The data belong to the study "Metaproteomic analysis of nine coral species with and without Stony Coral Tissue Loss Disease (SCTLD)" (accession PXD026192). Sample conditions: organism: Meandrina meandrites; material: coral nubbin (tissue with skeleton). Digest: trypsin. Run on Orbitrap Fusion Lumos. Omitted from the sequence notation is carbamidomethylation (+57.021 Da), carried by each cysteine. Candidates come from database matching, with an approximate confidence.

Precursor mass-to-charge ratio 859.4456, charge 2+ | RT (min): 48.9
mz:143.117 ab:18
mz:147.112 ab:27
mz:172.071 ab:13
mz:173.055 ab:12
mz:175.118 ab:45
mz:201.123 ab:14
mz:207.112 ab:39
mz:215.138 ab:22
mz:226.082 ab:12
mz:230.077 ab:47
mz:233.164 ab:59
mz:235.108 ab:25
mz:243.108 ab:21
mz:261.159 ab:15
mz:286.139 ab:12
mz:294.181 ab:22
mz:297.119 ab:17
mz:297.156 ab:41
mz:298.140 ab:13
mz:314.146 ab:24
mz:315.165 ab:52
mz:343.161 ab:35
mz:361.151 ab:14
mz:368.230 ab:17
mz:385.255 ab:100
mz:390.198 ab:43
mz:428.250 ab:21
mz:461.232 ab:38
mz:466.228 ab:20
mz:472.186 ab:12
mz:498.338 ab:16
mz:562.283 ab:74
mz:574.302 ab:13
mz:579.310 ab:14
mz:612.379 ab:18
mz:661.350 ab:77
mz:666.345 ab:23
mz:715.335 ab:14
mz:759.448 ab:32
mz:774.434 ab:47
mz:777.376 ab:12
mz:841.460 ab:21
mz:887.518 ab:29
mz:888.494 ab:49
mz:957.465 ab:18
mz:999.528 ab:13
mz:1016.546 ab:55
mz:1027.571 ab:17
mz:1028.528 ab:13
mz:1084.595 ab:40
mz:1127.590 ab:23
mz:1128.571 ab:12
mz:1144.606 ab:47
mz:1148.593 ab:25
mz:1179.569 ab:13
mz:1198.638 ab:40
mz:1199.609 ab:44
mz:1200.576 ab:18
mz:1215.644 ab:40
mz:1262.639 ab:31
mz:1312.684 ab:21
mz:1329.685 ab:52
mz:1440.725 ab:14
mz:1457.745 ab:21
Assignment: FIQNAQQEFNIPIR, strong
Mods: none
Formula: C78H120N22O22
Mass error: -10.5 ppm
Matched intensity: 35%
Neutral mass: 1716.877 Da
Peaks accounted for: y1 175.118, a2 233.164, b2 261.159, int(QNA) 314.146, y3-NH3 368.230, y3 385.255, y4 498.338, b5 574.302, y5 612.379, y6 759.448, y7 888.494, y8-NH3 999.528, y8 1016.546, y9-NH3 1127.590, y9 1144.606, y10 1215.644, y11 1329.685, y12-NH3 1440.725, y12 1457.745